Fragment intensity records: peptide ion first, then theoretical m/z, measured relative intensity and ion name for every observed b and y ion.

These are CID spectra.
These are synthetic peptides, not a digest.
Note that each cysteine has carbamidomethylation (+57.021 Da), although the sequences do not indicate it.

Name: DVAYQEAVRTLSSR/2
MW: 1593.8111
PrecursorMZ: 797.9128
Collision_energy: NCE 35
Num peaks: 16
286.140 20 b3
349.183 10 y3
445.264 50 y8^2
462.267 20 y4
563.315 60 y5
573.815 20 y10^2
655.347 30 y11^2
690.865 50 y12^2
719.416 10 y6
740.399 999 y13^2
777.341 30 b7
889.521 20 y8
1032.511 30 b9
1246.643 20 b11
1333.675 10 b12
1420.707 20 b13

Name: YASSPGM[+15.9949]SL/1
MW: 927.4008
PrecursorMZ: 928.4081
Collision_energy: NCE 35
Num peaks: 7
366.169 10 y3
423.191 10 y4
520.244 999 y5
607.276 210 y6
694.308 120 y7
710.281 50 b7
797.313 50 b8

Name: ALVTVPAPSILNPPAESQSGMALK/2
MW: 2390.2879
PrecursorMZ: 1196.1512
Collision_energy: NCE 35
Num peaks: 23
385.245 20 b4
484.313 50 b5
606.328 20 y6
652.403 10 b7
821.419 40 y8
870.453 100 y17^2
950.461 20 y9
954.498 999 y19^2
1004.033 140 y20^2
1054.556 90 y21^2
1062.656 10 b11
1104.091 30 y22^2
1118.551 40 y11
1160.633 20 y23^2
1176.699 170 b12
1215.604 789 y12
1329.647 180 y13
1442.731 130 y14
1555.815 30 y15
1570.884 10 b16
1739.900 230 y17
1810.937 10 y18
1907.990 749 y19

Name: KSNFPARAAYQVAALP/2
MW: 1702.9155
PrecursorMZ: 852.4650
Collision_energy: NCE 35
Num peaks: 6
667.354 20 b12^2
702.873 50 b13^2
738.391 130 b14^2
788.418 30 y15^2
794.933 999 b15^2
1106.574 10 b10

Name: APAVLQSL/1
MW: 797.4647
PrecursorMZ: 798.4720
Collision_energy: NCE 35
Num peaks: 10
240.134 40 b3
339.203 190 b4
347.193 60 y3
452.287 529 b5
460.277 110 y4
559.345 100 y5
580.345 999 b6
630.382 20 y6
667.377 500 b7
727.435 50 y7

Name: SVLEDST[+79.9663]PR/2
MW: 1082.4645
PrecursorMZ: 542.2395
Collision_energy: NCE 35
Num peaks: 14
175.119 40 y1
187.108 190 b2
272.172 260 y2
300.192 120 b3
429.234 120 b4
449.189 999 y7^2
453.186 100 y3
498.724 40 y8^2
631.293 60 b6
655.245 310 y5
784.287 340 y6
812.307 30 b7
897.371 579 y7
909.360 10 b8

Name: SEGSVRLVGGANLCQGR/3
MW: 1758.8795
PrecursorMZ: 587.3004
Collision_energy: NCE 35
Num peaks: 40
217.082 70 b2
232.140 30 y2
260.618 10 y4^2
274.103 20 b3
317.160 20 y5^2
360.199 70 y3
361.135 30 b4
365.198 20 b7^2
374.182 50 y6^2
409.701 20 y7^2
414.732 100 b8^2
438.211 40 y8^2
443.243 30 b9^2
460.204 10 b5
466.722 80 y9^2
471.754 50 b10^2
507.272 60 b11^2
516.256 40 y10^2
520.230 390 y4
564.294 170 b12^2
572.798 110 y11^2
616.305 30 b6
620.836 330 b13^2
633.314 110 y5
650.849 60 y12^2
700.383 130 y13^2
729.389 60 b7
743.899 50 y14^2
747.357 140 y6
764.880 80 b15^2
772.410 999 y15^2
793.391 20 b16^2
818.394 20 y7
828.457 100 b8
875.415 30 y8
885.479 40 b9
932.437 140 y9
942.500 20 b10
1013.537 40 b11
1127.580 20 b12

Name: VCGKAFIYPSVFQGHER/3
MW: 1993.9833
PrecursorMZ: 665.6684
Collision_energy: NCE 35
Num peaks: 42
221.114 10 y3^2
249.625 30 y4^2
258.634 20 b5^2
260.106 80 b2
304.162 80 y2
313.654 30 y5^2
317.128 30 b3
332.168 50 b6^2
387.188 190 y6^2
388.710 50 b7^2
436.722 80 y7^2
441.220 90 y3
445.223 70 b4
470.241 110 b8^2
480.238 80 y8^2
498.242 519 y4
516.260 90 b5
518.768 70 b9^2
528.765 999 y9^2
562.284 110 b10^2
610.296 549 y10^2
611.818 200 b11^2
626.300 400 y5
685.352 40 b12^2
740.373 170 y12^2
749.382 70 b13^2
773.369 889 y6
775.891 270 y13^2
776.412 689 b7
777.892 280 b14^2
846.422 150 b15^2
868.449 819 y15^2
872.437 200 y7
910.943 250 b16^2
939.476 869 b8
948.465 170 y16^2
959.469 280 y8
1056.522 639 y9
1123.560 50 b10
1219.585 50 y10
1222.629 100 b11
1369.697 20 b12